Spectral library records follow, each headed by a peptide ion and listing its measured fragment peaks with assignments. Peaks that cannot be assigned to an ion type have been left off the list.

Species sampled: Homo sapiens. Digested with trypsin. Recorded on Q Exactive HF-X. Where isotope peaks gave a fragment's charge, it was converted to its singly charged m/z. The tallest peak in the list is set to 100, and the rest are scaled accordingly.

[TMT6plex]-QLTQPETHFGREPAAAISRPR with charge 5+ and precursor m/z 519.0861
-----
101.071/26 (Q immonium)
110.071/30 (H immonium)
112.087/6 (R-NH3 immonium)
175.119/16 (y1)
199.108/16 (PE-CO internal)
227.103/16 (PE internal)
230.170/24 (tag ion)
239.114/9 (TH internal)
272.172/12 (y2)
328.150/5 (PET internal)
330.234/13 (a1)
358.229/100 (b1)
443.319/10 (a2)
471.314/64 (b2)
498.279/10 (y4-NH3)
515.307/5 (y4)
544.365/6 (a3)
554.351/54 (b3-H2O)
572.362/49 (b3)
628.390/8 (y5)
682.404/7 (b4-H2O)
699.427/10 (y6)
700.421/12 (b4)
770.465/9 (y7)
938.554/29 (y9)
1263.692/25 (y12-NH3)
1280.720/19 (y12)
1410.762/38 (y13-NH3)
1427.788/53 (y13)
1547.822/25 (y14-NH3)
1564.847/45 (y14)
1648.869/20 (y15-NH3)
1665.895/66 (y15)
1776.928/21 (y16-H2O)
1794.937/32 (y16)
1874.969/17 (b15-H2O)
1891.991/83 (y17)
2003.026/23 (y18-NH3)
-----
Confidence: confident, 99%